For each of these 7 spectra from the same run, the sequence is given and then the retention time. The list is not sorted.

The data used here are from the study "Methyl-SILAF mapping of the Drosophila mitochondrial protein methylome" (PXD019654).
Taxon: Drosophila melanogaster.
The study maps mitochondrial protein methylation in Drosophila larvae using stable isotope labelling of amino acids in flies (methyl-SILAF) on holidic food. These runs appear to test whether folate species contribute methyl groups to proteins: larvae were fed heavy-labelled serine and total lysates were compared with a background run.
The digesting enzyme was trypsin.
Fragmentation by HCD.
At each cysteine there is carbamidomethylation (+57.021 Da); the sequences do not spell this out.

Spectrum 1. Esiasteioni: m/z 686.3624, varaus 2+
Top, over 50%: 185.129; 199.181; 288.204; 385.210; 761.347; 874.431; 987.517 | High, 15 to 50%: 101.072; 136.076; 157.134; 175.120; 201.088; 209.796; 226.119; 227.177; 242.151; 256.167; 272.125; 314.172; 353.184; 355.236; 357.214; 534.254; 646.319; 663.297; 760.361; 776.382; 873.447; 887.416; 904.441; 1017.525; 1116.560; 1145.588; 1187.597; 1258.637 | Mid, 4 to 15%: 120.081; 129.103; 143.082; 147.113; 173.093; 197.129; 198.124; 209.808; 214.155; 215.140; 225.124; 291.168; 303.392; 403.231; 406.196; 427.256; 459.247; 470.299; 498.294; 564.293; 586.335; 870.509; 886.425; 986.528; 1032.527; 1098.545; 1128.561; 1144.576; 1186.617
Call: IAAEILN[Deamidated]NEDLR
Reliability: firm
Could also be: none found
Annotated peaks: y1 (175.120), y2 (288.204), y3 (403.231), y5 (646.319), y6 (761.347), y7 (874.431), y8 (987.517), y9 (1116.560), y10 (1187.597), y11 (1258.637), b2 (185.129), b3 (256.167), b4 (385.210), b5 (498.294), y9-H2O (1098.545), a2 (157.134), a4 (357.214), a5 (470.299), internal AA (143.082), internal AE-CO (173.093), internal IL-CO (199.181), internal AE (201.088), internal IL (227.177), internal AAE (272.125), internal AEI (314.172), internal AEIL (427.256)
Recorded at 97.1 min

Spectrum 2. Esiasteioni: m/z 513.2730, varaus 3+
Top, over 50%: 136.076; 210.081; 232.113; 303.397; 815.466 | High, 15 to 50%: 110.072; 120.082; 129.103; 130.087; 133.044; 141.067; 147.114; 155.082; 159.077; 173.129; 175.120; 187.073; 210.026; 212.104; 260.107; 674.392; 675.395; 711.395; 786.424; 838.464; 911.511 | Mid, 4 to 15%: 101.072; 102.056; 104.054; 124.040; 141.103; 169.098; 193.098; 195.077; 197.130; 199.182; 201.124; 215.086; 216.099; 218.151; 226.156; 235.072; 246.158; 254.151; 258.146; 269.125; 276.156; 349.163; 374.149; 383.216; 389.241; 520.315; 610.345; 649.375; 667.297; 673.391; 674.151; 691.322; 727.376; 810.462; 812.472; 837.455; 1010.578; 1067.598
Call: CVNPGVTVTNLHAR
Reliability: firm
Could also be: none found
Annotated peaks: y1 (175.120), y2 (246.158), y3 (383.216), y5 (610.345), y6 (711.395), y7 (810.462), y8 (911.511), y9 (1010.578), y10 (1067.598), b2 (260.107), b3 (374.149), a1 (133.044), a2 (232.113), internal PGV (254.151), internal GVT (258.146), internal NPG (269.125), imm. H (110.072)
Recorded at 74.2 min

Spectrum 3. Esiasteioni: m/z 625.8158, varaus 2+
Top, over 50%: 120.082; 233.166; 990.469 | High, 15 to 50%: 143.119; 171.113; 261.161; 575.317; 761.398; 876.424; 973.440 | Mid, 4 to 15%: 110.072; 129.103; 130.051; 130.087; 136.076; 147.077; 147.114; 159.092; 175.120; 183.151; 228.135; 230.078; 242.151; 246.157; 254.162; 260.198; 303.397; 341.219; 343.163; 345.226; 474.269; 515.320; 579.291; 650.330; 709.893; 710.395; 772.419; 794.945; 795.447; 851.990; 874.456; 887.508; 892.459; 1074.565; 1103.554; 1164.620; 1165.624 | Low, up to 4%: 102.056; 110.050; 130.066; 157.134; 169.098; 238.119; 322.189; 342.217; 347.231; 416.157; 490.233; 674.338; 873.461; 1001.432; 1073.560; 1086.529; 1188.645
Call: FLNDWTEVAR
Reliability: firm
Could also be: none found
Annotated peaks: y1 (175.120), y2 (246.157), y3 (345.226), y4 (474.269), y5 (575.317), y6 (761.398), y7 (876.424), y8 (990.469), y9 (1103.554), b2 (261.161), b4 (490.233), y8-NH3 (973.440), y9-NH3 (1086.529), a2 (233.166), internal VA-CO (143.119), internal VA (171.113), internal LN (228.135), internal ND (230.078), internal LND (343.163), internal NDW (416.157), imm. E (102.056), imm. F (120.082), imm. W (159.092)
Recorded at 107.4 min

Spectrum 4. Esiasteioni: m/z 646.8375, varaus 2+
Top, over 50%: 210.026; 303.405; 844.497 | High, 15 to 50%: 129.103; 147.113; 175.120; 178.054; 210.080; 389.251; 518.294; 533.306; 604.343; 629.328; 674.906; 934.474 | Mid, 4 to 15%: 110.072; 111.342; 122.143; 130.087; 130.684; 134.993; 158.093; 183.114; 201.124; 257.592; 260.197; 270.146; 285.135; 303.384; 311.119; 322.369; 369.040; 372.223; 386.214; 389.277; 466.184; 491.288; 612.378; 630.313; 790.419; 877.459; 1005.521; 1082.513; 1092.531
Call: LSSAGSWASGNKK
Reliability: firm
Could also be: none found
Annotated peaks: y1 (147.113), y3 (389.251), y5 (533.306), y6 (604.343), y7 (790.419), y8 (877.459), y9 (934.474), y10 (1005.521), y11 (1092.531), b2 (201.124), y1-H2O (129.103), y1-NH3 (130.087), y3-NH3 (372.223), b2-H2O (183.114), b3-H2O (270.146)
Recorded at 54.2 min

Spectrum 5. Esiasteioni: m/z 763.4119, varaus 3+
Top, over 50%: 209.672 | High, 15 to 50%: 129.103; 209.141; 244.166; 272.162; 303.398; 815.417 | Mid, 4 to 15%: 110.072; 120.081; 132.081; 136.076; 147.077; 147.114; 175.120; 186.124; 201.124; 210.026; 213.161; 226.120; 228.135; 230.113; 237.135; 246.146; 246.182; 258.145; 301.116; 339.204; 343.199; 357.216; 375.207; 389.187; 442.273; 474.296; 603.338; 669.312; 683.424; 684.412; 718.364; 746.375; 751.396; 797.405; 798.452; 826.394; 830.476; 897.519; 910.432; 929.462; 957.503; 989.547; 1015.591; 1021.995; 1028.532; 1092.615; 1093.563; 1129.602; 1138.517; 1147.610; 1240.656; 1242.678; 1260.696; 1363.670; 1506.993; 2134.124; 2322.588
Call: NKVTQLTGFGTIVNPN[Deamidated]EVEVK
Reliability: firm
Could also be: none found
Annotated peaks: y1 (147.114), y2 (246.182), y4 (474.296), y5 (603.338), y6 (718.364), y7 (815.417), y8 (929.462), y9 (1028.532), y11 (1242.678), b6 (684.412), b9 (989.547), b11 (1147.610), b12 (1260.696), b18++ (957.503), y1-H2O (129.103), y3-H2O (357.216), y7-H2O (797.405), b2-NH3 (226.120), b11-H2O (1129.602), internal LTG (272.162), internal TQL (343.199), internal PN[Deamidated]EVEV (669.312), imm. F (120.081)
Recorded at 110.0 min

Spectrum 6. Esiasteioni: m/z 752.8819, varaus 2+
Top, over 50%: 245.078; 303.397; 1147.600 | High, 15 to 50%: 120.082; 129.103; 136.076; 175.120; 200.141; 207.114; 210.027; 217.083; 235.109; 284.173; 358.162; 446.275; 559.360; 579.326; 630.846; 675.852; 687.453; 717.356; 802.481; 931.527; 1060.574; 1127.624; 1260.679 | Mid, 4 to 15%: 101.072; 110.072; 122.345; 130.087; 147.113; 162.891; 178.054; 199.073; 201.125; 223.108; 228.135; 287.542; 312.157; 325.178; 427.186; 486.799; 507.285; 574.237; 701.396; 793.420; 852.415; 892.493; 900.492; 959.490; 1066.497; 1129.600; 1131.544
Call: DELSEEDKLTVAR
Reliability: firm
Could also be: none found
Annotated peaks: y1 (175.120), y4 (446.275), y5 (559.360), y6 (687.453), y7 (802.481), y8 (931.527), y9 (1060.574), y10 (1147.600), y11 (1260.679), y11++ (630.846), b2 (245.078), b3 (358.162), b5 (574.237), y10-H2O (1129.600), b4-H2O (427.186), a2 (217.083), internal LS (201.125)
Recorded at 77.3 min

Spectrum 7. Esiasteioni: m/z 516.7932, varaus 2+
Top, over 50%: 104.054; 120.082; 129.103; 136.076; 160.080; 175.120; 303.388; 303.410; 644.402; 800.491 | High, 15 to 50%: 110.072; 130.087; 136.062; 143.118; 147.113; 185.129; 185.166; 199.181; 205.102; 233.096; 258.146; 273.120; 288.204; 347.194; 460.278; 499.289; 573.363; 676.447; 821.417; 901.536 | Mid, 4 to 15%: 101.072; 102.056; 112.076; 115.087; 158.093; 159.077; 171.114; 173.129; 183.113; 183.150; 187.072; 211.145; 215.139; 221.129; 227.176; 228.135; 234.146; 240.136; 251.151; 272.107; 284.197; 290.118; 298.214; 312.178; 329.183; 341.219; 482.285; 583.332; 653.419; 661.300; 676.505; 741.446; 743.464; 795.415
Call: MTGVALLAEK
Reliability: firm
Could also be: none found
Annotated peaks: y1 (147.113), y3 (347.194), y4 (460.278), y5 (573.363), y6 (644.402), y7 (743.464), y8 (800.491), y9 (901.536), b2 (233.096), b3 (290.118), y1-H2O (129.103), y1-NH3 (130.087), y2-H2O (258.146), y3-H2O (329.183), b3-H2O (272.107), a2 (205.102), internal GVA (228.135), internal VAL (284.197), internal ALL (298.214), internal GVAL (341.219), imm. E (102.056), imm. M (104.054)
Recorded at 93.4 min